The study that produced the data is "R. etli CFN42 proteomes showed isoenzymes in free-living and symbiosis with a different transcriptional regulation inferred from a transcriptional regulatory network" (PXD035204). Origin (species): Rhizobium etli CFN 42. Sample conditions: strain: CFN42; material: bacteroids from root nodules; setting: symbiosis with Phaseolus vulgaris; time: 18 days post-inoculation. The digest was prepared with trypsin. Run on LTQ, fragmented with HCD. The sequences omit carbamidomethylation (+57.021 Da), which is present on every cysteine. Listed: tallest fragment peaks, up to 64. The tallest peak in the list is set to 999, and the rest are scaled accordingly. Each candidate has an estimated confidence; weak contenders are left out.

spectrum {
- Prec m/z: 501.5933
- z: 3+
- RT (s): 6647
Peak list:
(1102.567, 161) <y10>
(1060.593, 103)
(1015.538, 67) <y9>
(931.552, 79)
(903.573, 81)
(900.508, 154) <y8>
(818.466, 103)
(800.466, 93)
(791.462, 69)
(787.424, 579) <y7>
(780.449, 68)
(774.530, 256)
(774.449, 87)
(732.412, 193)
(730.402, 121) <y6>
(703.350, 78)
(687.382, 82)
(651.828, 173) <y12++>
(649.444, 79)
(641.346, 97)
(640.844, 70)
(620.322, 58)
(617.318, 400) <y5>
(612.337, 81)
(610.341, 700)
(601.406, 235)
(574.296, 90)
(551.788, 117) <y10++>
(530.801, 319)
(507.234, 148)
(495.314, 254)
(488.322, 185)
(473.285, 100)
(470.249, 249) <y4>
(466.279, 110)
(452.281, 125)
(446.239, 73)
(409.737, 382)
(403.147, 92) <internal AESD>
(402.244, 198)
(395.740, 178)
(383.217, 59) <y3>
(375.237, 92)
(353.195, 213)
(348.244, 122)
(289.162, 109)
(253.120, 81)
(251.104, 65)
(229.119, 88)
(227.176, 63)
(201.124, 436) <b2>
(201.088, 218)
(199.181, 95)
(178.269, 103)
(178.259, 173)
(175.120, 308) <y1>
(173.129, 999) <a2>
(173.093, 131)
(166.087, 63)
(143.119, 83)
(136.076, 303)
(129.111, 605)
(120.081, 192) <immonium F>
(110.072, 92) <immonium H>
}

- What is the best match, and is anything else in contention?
  SLAESDLGLFSAHR (confident)

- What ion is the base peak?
  The peak at m/z 173.129 is the ion a2, which here means the first 2 residues (SL), charge 1+, minus CO.

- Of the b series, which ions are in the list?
  b2.

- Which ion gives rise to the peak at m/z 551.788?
  Ion y10++ is the peak at m/z 551.788: the last 10 residues (SDLGLFSAHR), charge 2+.

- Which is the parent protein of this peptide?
  Uncharacterized protein (RHE_PF00109, Q2JZI4), residues 12 to 25.